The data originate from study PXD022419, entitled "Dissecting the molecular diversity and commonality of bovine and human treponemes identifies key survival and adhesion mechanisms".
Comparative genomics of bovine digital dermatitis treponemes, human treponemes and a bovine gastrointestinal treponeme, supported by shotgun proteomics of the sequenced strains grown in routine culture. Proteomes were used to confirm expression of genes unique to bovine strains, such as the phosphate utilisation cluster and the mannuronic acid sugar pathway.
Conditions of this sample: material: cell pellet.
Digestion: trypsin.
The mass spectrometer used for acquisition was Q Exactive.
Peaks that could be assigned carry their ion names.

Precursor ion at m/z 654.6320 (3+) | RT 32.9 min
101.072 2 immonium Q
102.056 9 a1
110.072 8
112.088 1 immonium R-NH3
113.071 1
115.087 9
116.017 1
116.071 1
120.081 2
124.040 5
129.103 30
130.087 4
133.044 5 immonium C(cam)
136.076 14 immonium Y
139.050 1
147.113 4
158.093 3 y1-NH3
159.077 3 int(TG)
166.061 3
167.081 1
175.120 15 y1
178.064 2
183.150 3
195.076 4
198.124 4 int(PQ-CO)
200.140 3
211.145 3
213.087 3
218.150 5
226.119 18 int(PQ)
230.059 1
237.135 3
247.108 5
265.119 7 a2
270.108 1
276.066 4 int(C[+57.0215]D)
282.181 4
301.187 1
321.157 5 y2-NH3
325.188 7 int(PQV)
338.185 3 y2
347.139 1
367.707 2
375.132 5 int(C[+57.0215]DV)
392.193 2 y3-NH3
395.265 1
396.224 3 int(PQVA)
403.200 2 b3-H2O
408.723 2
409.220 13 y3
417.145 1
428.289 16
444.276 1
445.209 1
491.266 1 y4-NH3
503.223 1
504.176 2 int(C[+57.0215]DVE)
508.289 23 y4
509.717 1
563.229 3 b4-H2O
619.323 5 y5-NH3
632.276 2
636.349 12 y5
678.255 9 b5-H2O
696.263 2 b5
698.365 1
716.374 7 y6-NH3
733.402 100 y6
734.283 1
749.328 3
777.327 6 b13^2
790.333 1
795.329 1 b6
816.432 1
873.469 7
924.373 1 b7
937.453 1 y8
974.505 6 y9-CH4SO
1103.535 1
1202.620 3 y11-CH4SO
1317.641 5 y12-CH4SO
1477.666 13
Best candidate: EYKC[+57.0215]DVETGM[+15.9949]PQVAYR
Confidence: 99%
Mods: carbamidomethylation on C4 and oxidation on M10
Molecular formula: C83H128N22O29S2
Calculated monoisotopic mass: 1960.8659 Da
Matched intensity: 65%
Measured neutral mass: 1960.874 Da
Residues whose order the peaks leave open: E1-D5, G9-M10